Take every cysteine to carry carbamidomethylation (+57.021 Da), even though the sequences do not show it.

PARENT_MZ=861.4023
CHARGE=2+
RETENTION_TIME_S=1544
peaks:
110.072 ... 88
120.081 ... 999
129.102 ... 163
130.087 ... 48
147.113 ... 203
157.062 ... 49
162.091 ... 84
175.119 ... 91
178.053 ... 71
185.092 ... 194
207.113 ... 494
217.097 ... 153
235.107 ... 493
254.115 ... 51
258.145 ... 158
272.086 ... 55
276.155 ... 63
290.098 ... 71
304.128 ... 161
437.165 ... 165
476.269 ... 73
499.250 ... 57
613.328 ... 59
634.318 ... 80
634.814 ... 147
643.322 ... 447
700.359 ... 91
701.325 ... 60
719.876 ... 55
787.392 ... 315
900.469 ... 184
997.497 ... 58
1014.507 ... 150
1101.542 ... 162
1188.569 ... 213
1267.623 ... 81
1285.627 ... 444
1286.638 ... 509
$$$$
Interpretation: FSSDPSSNLSSHSLEK [near certain, 99%]
PTMs: none | Molecular formula: C72H112N20O29 | Calculated mass: 1720.7904 Da | Error: -0.2 ppm | Intensity explained: 93% | Bond coverage: 12 of 15 | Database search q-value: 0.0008 | Taxon: Homo sapiens | Termini: one end was not made by the enzyme | Residues whose order the peaks leave open: F1-S2, S3-D4, S13-L14
Peaks accounted for:
m/z 120.081: imm F
m/z 1286.638: y12 M+1
m/z 207.113: a2
m/z 235.107: b2
m/z 643.322: y12 2+
m/z 1285.627: y12
m/z 787.392: y7
m/z 1188.569: y11
m/z 147.113: y1
m/z 185.092: int PS
m/z 900.469: y8
m/z 437.165: b4
m/z 129.102: y1-H2O
m/z 1101.542: y10
m/z 304.128: b3-H2O
m/z 258.145: y2-H2O
m/z 217.097: b2-H2O
m/z 1014.507: y9
m/z 634.814: y12-NH3 2+
m/z 700.359: y6
m/z 110.072: imm H
m/z 1267.623: y12-H2O
m/z 634.318: y12-H2O 2+
m/z 476.269: y4
m/z 290.098: int SSD
m/z 276.155: y2
m/z 613.328: y5
m/z 997.497: y9-NH3
m/z 499.250: y9-NH3 2+
m/z 272.086: int SSD-H2O
m/z 130.087: y1-NH3

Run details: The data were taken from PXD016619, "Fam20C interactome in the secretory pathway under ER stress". Sample from Homo sapiens. Sample details: strain: HepG2; material: cells; genotype: FLAG-tagged Fam20C overexpression; extract: anti-FLAG immunoprecipitation, in-gel digest. Peptides were generated by digestion with trypsin. MS instrument: Q Exactive | fragmentation: HCD.